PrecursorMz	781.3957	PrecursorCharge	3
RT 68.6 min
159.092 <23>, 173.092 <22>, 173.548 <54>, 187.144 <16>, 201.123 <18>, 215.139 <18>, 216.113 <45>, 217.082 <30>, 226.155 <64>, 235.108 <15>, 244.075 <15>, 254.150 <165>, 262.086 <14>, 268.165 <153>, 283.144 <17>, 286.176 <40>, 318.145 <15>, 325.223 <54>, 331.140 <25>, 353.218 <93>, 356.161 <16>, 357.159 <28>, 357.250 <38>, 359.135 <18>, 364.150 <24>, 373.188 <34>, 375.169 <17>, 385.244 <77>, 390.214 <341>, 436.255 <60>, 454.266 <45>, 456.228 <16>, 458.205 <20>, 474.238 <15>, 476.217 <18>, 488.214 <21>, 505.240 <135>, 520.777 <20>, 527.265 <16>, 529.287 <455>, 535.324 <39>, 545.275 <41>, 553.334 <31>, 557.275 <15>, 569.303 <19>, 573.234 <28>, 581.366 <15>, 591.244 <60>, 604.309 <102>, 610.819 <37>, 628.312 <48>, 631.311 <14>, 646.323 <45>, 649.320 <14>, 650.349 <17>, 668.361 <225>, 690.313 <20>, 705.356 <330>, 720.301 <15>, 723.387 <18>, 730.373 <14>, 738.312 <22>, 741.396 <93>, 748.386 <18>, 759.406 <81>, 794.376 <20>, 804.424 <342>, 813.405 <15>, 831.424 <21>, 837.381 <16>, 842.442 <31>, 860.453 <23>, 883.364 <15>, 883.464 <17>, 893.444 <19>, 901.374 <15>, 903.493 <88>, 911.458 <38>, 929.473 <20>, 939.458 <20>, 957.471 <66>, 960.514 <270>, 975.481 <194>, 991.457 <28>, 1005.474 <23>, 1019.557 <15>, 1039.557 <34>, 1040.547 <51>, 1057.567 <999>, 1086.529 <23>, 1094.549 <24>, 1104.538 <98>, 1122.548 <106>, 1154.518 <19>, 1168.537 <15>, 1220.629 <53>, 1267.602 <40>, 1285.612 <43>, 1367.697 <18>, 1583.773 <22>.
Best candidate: ATLVC(cam)TITDFYPGVVTVDWK(cam) [likely]
Measured neutral mass: 2341.165 Da
Matched peaks: 159.092 immonium W, 173.092 b2, 187.144 int. TL-CO, 201.123 int. VT, 215.139 int. TL, 217.082 int. TD, 244.075 int. C(cam)T-H2O, 254.150 int. PGV, 262.086 int. C(cam)T, 268.165 b3-H2O, 286.176 b3, 318.145 int. YPG, 353.218 int. PGVV, 357.159 int. C(cam)TI-H2O, 357.250 a4, 364.150 int. TDF, 373.188 y2-NH3, 375.169 int. C(cam)TI, 385.244 b4, 390.214 y2, 454.266 int. PGVVT, 474.238 int. TLVC(cam), 476.217 int. C(cam)TIT, 488.214 y3-NH3, 505.240 y3, 520.777 y9-NH3 2+, 527.265 b5-H2O, 529.287 y9 2+, 545.275 b5, 553.334 int. PGVVTV, 604.309 y4, 610.819 y10 2+, 628.312 b6-H2O, 646.323 b6, 705.356 y5, 741.396 b7-H2O, 759.406 b7, 804.424 y6, 842.442 b8-H2O, 860.453 b8, 903.493 y7, 957.471 b9-H2O, 960.514 y8, 975.481 b9, 1039.557 y9-H2O, 1040.547 y9-NH3, 1057.567 y9, 1094.549 a10, 1104.538 b10-H2O, 1122.548 b10, 1220.629 y10, 1267.602 b11-H2O, 1285.612 b11, 1367.697 y11, 1583.773 y13

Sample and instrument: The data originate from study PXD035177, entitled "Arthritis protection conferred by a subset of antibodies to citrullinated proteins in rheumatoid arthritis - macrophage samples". Species of origin: Mus musculus. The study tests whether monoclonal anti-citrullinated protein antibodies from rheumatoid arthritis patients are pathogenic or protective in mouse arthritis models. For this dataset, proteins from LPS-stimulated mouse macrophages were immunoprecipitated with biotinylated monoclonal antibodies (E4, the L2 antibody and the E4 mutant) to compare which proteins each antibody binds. Sample conditions: material: macrophage protein extract; treatment: LPS stimulation overnight; dose: 500 ng/ml LPS; extract: immunoprecipitation with biotinylated monoclonal antibody. The enzyme used for digestion was trypsin. MS instrument: Orbitrap Fusion Lumos | fragmentation: HCD.